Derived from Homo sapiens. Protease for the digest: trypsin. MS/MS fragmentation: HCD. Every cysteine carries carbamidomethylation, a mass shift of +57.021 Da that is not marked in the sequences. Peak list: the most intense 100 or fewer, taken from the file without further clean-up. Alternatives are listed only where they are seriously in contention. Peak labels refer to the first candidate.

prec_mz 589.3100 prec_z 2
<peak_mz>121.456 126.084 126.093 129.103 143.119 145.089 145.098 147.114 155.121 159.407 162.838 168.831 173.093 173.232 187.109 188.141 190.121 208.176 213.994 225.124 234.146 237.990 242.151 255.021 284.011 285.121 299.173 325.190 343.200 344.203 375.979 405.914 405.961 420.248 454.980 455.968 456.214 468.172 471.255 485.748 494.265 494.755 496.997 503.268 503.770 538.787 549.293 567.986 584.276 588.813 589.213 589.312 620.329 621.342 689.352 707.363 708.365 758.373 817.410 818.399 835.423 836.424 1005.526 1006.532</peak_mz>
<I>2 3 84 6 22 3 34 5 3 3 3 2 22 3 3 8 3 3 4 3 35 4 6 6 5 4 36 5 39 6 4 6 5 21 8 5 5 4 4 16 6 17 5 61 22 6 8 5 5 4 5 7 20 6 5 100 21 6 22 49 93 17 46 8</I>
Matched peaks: y1+ +K 147.11 | y2+ +S 234.15 | y4+ +SV 420.25 | y5+ +E 549.29 | y6+ +A 620.33 | y7+ +S 707.36 | y8+ +Q 835.42 | y9+ +K[Acetyl] 1005.53 | y9++ 503.27 | y10++ +A 538.79 | b2+ +TA 173.09 | b3+ +K[Acetyl] 343.20 | b4+ +Q 471.26 | b7+ +SAE 758.37 | y1-H2O+ 129.10 | y7-H2O+ 689.35 | y8-H2O+ 817.41 | y8-NH3+ 818.40 | y9-H2O++ 494.27 | y9-NH3++ 494.76 | b3-H2O+ 325.19 | a2+ 145.10 | p++ 589.31 | int SV 187.11 | int AK[Acetyl] 242.15 | int K[Acetyl]Q 299.17 | immonium K(ac)-NH3 126.09 | immonium K(ac) 143.12 | b3+ iso1 344.20 | y9++ iso1 503.77 | y7+ iso1 708.37 | y8+ iso1 836.42 | y9+ iso1 1006.53
Interpretation: TAK[Acetyl]QSAESVSK [99%]
PTMs: acetylation on K3
Molecular formula: C48H84N14O20
Monoisotopic mass: 1176.5986 Da
From protein: Mitochondrial import inner membrane translocase subunit TIM44 (TIMM44, O43615)
Observed mass: 1176.605 Da
Order not shown by the fragments: S8-V9